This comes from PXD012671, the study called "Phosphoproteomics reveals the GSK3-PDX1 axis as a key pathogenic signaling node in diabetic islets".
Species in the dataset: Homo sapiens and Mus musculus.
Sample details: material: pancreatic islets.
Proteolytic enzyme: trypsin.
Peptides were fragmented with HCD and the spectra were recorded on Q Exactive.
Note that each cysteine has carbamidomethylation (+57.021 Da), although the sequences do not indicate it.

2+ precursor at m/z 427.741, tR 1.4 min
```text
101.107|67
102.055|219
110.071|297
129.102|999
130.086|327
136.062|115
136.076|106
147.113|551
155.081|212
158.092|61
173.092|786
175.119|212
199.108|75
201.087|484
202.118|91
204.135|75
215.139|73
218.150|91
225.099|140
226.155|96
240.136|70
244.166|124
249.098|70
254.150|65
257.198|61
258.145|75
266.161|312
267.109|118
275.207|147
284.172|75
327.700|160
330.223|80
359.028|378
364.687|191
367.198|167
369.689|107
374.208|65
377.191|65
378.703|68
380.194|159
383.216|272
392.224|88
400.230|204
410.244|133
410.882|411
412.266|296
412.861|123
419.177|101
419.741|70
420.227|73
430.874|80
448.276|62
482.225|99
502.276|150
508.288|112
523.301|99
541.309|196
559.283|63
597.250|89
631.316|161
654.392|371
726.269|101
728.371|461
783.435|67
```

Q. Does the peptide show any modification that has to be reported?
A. No modification to report.

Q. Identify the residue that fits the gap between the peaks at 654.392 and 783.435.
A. Gap: 129.043 | Match: glutamate (E) | Residue mass: 129.043

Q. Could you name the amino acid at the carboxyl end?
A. K (lysine).

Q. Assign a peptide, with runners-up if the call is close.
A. AEIEHKK
How sure: confident

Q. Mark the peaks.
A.
147.11 y1
275.21 y2
412.27 y3
541.31 y4
654.39 y5
327.70 y5²⁺
783.44 y6
392.22 y6²⁺
201.09 b2
129.10 y1-H2O
130.09 y1-NH3
257.20 y2-H2O
523.30 y4-H2O
383.22 y6-H2O²⁺
173.09 a2
380.19 internal-IEH
508.29 internal-IEHK
101.11 imm(K)
102.06 imm(E)
110.07 imm(H)

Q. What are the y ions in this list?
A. y1, y2, y3, y4, y5 and y6.

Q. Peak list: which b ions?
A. b2.